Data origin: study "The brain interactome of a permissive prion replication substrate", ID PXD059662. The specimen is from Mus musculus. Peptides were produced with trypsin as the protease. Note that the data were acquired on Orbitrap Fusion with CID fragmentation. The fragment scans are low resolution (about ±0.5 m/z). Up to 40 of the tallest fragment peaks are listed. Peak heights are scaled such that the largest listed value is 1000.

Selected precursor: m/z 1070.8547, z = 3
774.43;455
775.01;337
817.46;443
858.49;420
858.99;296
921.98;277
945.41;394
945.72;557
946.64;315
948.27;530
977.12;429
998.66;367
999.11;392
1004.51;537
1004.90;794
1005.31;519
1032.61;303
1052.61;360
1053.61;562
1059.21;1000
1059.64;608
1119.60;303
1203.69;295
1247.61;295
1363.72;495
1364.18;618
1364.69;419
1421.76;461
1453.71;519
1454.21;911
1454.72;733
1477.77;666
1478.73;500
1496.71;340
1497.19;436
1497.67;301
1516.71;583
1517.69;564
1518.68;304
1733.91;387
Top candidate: (+304.21)-VDNALQSGNSQESVTEQDSK(+304.21)DSTY
Est. probability: 0.90
Modified residues: an iTRAQ 8-plex tag on the N-terminus and an iTRAQ 8-plex tag on K20; Elemental formula: C118[13C]14H212N36[15N]2O54; Monoisotopic mass: 3209.5421 Da; Share of listed intensity explained: 31%; Bond coverage: 9 of 23; Peptide ends: one end was not made by the enzyme
Fragment assignments:
1119.60: y7
1247.61: y8
1477.77: y10
1004.90: y15(2+)
817.46: b5
945.72: b6
1032.61: b7
1203.69: b9
774.43: b12(2+)
1733.91: b14
1364.18: b20(2+)
946.64: b6 13C
1478.73: y10 13C